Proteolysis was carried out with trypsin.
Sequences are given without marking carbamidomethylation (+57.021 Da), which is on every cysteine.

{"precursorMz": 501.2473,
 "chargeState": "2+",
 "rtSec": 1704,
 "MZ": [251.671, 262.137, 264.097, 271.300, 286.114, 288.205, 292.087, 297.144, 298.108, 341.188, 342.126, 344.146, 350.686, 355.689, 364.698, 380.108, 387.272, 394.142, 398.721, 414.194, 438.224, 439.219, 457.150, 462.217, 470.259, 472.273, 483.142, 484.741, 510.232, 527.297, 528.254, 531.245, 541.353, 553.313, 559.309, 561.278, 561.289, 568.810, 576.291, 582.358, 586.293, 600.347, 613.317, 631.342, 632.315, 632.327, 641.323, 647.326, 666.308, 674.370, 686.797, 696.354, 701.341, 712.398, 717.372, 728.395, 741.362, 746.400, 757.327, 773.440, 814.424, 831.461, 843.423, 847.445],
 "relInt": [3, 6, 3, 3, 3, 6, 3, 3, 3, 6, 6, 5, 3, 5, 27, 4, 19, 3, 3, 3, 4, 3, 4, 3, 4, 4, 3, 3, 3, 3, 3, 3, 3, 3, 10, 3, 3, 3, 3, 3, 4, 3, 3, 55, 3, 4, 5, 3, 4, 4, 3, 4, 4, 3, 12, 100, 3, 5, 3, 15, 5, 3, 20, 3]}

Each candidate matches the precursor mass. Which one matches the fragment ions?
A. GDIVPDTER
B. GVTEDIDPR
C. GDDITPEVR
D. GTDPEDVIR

Choose D, GTDPEDVIR. The counts of b and y ions that match are 0 for A, 0 for B, 0 for C and 6 for D.

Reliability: very strong, 98%
Ions assigned: [(288.21, "y2"), (387.27, "y3"), (631.34, "y5"), (728.40, "y6"), (364.70, "y6²⁺"), (843.42, "y7"), (344.15, "internal EDV")]